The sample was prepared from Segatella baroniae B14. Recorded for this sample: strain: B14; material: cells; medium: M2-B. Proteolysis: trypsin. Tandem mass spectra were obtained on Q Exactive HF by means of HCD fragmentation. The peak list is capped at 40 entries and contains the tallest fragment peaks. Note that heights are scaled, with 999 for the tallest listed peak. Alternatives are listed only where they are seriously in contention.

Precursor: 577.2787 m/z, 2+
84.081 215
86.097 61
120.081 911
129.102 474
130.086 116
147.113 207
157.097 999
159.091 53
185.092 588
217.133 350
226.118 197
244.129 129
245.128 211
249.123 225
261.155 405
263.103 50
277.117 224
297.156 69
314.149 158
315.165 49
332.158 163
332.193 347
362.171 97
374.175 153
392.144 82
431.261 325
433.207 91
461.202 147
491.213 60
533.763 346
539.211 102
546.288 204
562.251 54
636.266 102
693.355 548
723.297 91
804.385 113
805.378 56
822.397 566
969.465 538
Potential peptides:
  SPFEFDVANK - confident
Elemental formula: C53H76N12O17; Monoisotopic mass: 1152.5451 Da; Intensity explained: 94%; Protein: Uncharacterized protein (PBR_0667, D8DZR0); Organism: Segatella baroniae; Precursor neutral mass: 1152.543 Da
Identified fragments: y1 at 147.113, y2 at 261.155, y3 at 332.193, y4 at 431.261, y5 at 546.288, y6 at 693.355, y7 at 822.397, y8 at 969.465, y9++ at 533.763, b2 at 185.092, b3 at 332.158, b4 at 461.202, b6 at 723.297, y1-H2O at 129.102, y1-NH3 at 130.086, y2-NH3 at 244.129, y3-NH3 at 315.165, y7-H2O at 804.385, y7-NH3 at 805.378, b3-H2O at 314.149, a2 at 157.097, a4 at 433.207, int(PF-CO) at 217.133, int(PF) at 245.128, int(FE-CO) at 249.123, int(FD) at 263.103, int(FE) at 277.117, int(FDV) at 362.171, int(EFD) at 392.144, int(EFDV) at 491.213, int(FEFD) at 539.211, int(PFEFD) at 636.266, imm(K-NH3) at 84.081, imm(F) at 120.081